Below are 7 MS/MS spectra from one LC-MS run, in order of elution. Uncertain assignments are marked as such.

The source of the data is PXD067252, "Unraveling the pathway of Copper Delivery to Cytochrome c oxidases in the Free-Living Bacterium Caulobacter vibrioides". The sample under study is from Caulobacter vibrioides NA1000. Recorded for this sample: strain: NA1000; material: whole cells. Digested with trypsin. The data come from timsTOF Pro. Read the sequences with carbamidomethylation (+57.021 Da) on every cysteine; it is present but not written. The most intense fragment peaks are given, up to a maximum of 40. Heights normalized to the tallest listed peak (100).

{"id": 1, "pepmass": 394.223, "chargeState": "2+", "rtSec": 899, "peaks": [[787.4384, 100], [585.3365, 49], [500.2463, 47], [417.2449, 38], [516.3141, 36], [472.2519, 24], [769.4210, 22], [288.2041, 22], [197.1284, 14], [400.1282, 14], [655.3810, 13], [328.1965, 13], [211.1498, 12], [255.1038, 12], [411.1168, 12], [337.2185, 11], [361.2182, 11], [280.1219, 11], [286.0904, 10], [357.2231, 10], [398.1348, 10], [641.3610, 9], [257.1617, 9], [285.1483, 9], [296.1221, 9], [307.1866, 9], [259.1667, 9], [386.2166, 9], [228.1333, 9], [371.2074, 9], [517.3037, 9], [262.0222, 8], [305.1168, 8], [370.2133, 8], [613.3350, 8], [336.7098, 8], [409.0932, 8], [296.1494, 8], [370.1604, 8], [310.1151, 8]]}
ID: GKANELR
Estimated confidence: 30%
Close rivals: another sequence or form (70%)
Fragment ions:
288.20	y2
417.24	y3
257.16	b3
371.21	b4
500.25	b5
613.34	b6
472.25	a5
585.34	a6

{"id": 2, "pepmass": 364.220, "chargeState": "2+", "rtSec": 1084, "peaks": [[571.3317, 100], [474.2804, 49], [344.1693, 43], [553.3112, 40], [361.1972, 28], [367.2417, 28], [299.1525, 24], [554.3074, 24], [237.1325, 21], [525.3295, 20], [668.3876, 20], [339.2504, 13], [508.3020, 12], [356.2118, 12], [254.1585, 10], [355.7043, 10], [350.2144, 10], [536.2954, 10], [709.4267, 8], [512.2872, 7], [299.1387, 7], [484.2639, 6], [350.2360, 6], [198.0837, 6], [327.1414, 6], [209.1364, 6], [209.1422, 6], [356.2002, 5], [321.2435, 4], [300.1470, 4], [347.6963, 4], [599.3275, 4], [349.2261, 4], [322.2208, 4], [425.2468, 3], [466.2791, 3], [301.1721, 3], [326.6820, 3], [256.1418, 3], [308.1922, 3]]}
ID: ALTPTPK
Estimated confidence: 35%
Close rivals: another sequence or form (65%)
Fragment ions:
425.25	y4-NH3
355.70	p-NH3 2+

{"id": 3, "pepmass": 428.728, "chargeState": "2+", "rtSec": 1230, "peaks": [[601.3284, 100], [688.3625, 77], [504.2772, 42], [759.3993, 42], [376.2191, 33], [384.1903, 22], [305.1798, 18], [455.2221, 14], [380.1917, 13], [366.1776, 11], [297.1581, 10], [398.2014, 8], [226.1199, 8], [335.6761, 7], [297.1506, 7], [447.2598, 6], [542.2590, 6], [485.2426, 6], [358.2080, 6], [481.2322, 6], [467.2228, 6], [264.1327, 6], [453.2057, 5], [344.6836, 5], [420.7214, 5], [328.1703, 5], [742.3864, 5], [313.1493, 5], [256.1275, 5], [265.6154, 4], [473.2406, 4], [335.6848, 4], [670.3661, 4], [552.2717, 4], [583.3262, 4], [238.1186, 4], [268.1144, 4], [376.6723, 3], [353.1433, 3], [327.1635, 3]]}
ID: none found

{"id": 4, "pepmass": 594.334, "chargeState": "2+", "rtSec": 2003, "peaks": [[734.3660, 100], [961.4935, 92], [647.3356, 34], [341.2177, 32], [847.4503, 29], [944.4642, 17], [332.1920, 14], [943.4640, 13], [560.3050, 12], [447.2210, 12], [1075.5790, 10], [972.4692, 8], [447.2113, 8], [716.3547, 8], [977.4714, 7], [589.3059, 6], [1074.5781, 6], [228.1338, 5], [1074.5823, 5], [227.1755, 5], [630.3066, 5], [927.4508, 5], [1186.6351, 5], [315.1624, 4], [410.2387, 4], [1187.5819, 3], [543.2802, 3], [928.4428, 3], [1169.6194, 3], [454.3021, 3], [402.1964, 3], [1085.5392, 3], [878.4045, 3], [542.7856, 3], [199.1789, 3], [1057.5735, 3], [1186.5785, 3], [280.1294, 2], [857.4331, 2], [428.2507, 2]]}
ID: not identified

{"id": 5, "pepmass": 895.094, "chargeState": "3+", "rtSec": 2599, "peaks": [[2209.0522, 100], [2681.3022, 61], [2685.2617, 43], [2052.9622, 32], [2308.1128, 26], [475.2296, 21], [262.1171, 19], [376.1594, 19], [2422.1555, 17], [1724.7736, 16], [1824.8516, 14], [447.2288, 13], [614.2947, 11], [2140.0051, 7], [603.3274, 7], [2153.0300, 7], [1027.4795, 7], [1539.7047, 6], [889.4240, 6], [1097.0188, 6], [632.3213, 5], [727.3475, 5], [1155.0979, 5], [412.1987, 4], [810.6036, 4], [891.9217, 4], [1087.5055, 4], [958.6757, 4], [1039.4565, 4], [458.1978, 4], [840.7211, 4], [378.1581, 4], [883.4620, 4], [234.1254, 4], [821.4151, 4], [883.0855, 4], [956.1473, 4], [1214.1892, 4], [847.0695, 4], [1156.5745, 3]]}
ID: unassigned
Several fragments fit a peptide of similar m/z: FNNVGVNLVWSHLDDVVDDNPASR, 3+, precursor 894.77. Ions: b2 262.12, b3 376.16, b4 475.23, y10 1087.51, y14 1539.70, y16 1824.85

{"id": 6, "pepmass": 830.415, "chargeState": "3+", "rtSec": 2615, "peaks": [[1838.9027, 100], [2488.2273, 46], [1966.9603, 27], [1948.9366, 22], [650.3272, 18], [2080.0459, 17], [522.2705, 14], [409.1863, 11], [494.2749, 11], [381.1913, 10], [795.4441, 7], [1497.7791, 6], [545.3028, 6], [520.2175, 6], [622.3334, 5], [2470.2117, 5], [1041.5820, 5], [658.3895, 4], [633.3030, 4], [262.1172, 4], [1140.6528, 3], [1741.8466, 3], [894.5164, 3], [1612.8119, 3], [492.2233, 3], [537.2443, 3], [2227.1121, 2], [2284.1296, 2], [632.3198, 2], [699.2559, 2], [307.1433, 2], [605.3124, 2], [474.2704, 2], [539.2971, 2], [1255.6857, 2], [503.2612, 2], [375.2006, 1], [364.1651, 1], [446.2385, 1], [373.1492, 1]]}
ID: unassigned
Several fragments fit a peptide of similar m/z: GFGFIQPEDGGQDVFVHIAAVER, 3+, precursor 830.08. Ions: b3 262.12, b4 409.19, y4 474.27, b5 522.27, y5 545.30, b6 650.33, y6 658.39, y7 795.44, y8 894.52, y9 1041.58, y10 1140.65, y11 1255.69, y14 1497.78, y15 1612.81, y16 1741.85, y17 1838.90, y18 1966.96, y19 2080.05, y20 2227.11, y21 2284.13

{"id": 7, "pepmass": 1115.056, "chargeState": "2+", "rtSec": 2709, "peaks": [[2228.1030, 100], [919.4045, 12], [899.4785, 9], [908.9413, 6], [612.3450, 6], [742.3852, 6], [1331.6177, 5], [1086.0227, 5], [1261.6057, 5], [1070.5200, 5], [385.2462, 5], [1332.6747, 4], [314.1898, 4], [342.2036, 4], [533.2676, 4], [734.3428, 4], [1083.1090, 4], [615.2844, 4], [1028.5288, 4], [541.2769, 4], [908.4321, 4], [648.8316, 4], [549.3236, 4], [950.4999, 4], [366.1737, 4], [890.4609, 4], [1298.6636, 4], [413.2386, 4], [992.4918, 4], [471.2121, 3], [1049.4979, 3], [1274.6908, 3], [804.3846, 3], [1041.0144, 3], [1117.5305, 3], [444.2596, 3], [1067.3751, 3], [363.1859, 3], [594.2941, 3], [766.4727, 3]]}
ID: none found